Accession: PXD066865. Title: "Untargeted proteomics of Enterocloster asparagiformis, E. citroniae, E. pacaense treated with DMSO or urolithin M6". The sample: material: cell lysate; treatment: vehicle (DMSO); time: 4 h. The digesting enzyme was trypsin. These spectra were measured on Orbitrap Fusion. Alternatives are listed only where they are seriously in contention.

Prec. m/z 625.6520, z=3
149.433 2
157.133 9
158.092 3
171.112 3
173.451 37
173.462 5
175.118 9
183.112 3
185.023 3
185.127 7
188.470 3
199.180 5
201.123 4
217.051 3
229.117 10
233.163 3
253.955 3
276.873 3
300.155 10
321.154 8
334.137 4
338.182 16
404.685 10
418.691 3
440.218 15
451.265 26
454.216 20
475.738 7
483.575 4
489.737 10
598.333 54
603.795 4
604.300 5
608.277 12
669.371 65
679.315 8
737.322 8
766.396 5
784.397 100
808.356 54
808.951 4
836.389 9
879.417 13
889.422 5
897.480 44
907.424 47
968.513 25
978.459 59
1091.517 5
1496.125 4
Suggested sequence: ADGNHLAEVALDAFIYR
Certainty: high
Mods: none
Calculated monoisotopic mass: 1873.9323 Da
Explained intensity: 81%
Neutral mass: 1873.934 Da
Peak identities: 157.133 is int(LA-CO); 158.092 is y1-NH3; 171.112 is int(VA); 175.118 is y1; 185.127 is int(LA); 201.123 is int(EV-CO); 229.117 is int(EV); 300.155 is int(AEV); 321.154 is y2-NH3; 334.137 is int(DAF); 338.182 is y2; 404.685 is b8 2+; 451.265 is y3; 454.216 is b9 2+; 489.737 is b10 2+; 598.333 is y4; 603.795 is b12 2+; 604.300 is b12 2+ M+1; 608.277 is b6; 669.371 is y5; 679.315 is b7; 784.397 is y6; 808.356 is b8; 889.422 is b9-H2O; 897.480 is y7; 907.424 is b9; 968.513 is y8; 978.459 is b10